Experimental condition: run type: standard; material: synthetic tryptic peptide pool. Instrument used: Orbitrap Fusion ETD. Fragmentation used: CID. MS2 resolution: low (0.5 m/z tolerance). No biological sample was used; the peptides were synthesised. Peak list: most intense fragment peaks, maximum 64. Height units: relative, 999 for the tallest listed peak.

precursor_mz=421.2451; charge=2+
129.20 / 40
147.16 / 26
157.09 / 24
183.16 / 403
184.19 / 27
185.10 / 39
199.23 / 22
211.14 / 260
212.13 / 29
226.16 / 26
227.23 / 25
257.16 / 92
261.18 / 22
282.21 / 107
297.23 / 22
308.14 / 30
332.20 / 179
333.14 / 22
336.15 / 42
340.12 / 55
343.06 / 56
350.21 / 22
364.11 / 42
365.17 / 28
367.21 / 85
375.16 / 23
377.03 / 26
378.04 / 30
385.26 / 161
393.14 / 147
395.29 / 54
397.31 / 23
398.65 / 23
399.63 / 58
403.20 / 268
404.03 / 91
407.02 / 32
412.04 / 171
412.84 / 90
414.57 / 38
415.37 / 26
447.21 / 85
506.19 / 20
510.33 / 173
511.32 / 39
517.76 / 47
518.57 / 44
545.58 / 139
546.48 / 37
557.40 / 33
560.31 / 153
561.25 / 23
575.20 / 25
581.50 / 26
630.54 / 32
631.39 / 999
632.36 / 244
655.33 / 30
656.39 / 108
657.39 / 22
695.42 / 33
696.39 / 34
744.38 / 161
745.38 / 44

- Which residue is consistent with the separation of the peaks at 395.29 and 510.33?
  Between the peaks lies a gap of 115.04, matching aspartate (D), for which the residue mass is 115.03.

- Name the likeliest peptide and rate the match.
  * PLALDANK [secure, 99%]

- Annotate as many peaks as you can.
  129.20 is y(1)-H2O, 147.16 is y(1), 183.16 is a(2), 211.14 is b(2), 261.18 is y(2), 282.21 is b(3), 332.20 is y(3), 395.29 is b(4), 447.21 is y(4), 510.33 is b(5), 511.32 is b(5) 13C, 560.31 is y(5), 561.25 is y(5) 13C, 631.39 is y(6), 632.36 is y(6) 13C, 695.42 is b(7), 744.38 is y(7), 745.38 is y(7) 13C

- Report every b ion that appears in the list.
  b2, b3, b4, b5 and b7.